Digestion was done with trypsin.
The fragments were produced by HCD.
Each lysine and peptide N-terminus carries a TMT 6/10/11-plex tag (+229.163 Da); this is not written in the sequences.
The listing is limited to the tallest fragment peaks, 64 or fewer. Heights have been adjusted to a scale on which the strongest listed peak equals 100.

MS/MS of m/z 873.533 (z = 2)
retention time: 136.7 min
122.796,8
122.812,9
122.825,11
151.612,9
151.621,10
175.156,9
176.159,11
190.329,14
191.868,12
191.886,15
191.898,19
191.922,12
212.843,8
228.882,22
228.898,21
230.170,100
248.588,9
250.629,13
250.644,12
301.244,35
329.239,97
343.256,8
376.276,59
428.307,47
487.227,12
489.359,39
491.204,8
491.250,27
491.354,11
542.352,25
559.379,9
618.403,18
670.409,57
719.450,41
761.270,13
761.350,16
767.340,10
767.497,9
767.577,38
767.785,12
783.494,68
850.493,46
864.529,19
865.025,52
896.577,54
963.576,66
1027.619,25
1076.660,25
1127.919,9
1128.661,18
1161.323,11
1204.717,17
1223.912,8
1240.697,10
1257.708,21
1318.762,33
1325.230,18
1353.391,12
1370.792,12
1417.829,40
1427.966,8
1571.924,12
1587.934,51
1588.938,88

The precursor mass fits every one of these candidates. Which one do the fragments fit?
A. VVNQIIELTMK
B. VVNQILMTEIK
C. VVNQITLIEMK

Option B: VVNQILMTEIK. Matched b and y ion counts: 14 for A, 20 for B and 12 for C.

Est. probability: 99%
Annotation: [(230.170, "tag ion"), (329.239, "b1"), (783.494, "b5"), (963.576, "y6"), (376.276, "y1"), (670.409, "b4"), (896.577, "b6"), (865.025, "parent-NH3²⁺"), (428.307, "b2"), (850.493, "y5"), (719.450, "y4"), (1417.829, "y10"), (489.359, "y2"), (301.244, "a1"), (1318.762, "y9"), (542.352, "b3"), (1076.660, "y7"), (1027.619, "b7"), (1257.708, "b9"), (864.529, "parent-H2O²⁺"), (618.403, "y3"), (1128.661, "b8"), (1204.717, "y8"), (1370.792, "b10")]